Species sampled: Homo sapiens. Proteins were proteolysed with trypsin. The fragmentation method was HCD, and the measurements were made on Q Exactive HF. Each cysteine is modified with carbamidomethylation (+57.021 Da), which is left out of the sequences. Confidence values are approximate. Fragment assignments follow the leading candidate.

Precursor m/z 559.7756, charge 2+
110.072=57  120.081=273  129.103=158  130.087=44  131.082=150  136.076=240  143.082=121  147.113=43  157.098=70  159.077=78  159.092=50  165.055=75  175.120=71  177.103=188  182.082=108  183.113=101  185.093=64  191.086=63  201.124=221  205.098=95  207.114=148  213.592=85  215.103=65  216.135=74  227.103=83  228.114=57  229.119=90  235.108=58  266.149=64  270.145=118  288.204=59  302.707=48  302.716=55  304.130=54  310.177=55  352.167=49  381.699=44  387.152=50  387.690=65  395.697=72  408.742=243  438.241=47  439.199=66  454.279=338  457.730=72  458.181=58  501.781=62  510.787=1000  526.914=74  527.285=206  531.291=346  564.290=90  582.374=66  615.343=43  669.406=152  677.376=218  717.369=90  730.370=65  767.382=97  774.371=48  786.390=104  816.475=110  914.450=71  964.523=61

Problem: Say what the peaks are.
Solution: {"y1": 175.120, "y2": 288.204, "y6": 767.382, "y7": 914.450, "y7++": 457.730, "b2": 205.098, "b3": 352.167, "b4": 439.199, "y4-H3PO4": 454.279, "y5-H3PO4": 582.374, "y6-H3PO4": 669.406, "y7-H3PO4": 816.475, "y7-H3PO4++": 408.742, "a2": 177.103, "precursor-H3PO4++": 510.787, "Imm-F": 120.081}

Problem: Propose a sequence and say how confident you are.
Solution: GFFSKPS[Phospho]LR - 99%

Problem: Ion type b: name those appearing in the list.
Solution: b2, b3 and b4.

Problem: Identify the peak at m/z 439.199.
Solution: That peak, m/z 439.199, is b4: the first 4 residues (GFFS), charge 1+.